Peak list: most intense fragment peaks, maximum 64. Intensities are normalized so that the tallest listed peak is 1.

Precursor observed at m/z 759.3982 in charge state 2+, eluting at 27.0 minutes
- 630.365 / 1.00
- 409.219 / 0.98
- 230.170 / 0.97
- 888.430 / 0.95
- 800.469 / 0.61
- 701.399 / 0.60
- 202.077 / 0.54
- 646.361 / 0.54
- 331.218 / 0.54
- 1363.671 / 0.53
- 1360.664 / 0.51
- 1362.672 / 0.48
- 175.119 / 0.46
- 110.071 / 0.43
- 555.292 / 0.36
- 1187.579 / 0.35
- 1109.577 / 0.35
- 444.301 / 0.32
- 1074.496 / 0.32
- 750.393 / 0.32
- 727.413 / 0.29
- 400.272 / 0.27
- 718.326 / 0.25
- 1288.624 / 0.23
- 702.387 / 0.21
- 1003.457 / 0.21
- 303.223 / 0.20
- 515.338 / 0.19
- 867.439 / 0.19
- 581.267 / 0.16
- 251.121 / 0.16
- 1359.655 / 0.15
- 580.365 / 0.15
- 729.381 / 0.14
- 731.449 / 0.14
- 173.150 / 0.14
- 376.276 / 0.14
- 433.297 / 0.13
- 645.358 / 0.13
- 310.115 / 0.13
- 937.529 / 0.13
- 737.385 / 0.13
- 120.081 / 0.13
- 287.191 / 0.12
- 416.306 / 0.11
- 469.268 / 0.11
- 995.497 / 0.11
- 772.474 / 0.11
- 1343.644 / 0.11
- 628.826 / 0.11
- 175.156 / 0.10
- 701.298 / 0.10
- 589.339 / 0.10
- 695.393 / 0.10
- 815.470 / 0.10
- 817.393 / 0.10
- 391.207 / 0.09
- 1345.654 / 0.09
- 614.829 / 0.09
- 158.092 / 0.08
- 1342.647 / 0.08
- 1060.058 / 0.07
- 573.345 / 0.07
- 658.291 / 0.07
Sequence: [TMT6plex]-TLADAVHGDFSR - near certain, 99%
Mods: a TMT 6/10/11-plex tag on the N-terminus
Chemical formula: C63[13C]4H105N18[15N]O21
Precursor mass error: -1.2 ppm
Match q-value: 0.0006
Protein match: MoxR family ATPase (EU348_03875, A0A411DJ11)
Precursor neutral mass: 1516.782 Da
Order not fixed by the main ion series: G8-D9
Identified fragments:
110.071  immonium H
120.081  immonium F
158.092  y1-NH3+
175.119  y1+
230.170  intact tag
303.223  a1+
310.115  internal-HGD
331.218  b1+
391.207  y3-H2O+
409.219  y3+
416.306  a2+
444.301  b2+
469.268  b7++
515.338  b3+
555.292  b9++
581.267  y5+
628.826  b10++
630.365  b4+
701.298  y6-NH3+
701.399  b5+
718.326  y6+
750.393  precursor-H2O++
772.474  a6+
800.469  b6+
817.393  y7+
888.430  y8+
937.529  b7+
1003.457  y9+
1074.496  y10+
1109.577  b9+
1187.579  y11+
Looks chimeric with: [TMT6plex]-TIEEIC[Carbamidomethyl]QTGTDK[TMT6plex]PAVR (3+, m/z 759.42): b3+ 573.345, b4+ 702.387, b5+ 815.470, b10+ 1362.672

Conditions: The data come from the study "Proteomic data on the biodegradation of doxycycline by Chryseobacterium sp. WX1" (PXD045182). Source species: Chryseobacterium sp. P567. Sample conditions: strain: WX1; material: cells; time: 24 h; medium: doxycycline degradation medium. Digestion: trypsin. Spectra were recorded on Orbitrap Exploris 480 using HCD fragmentation.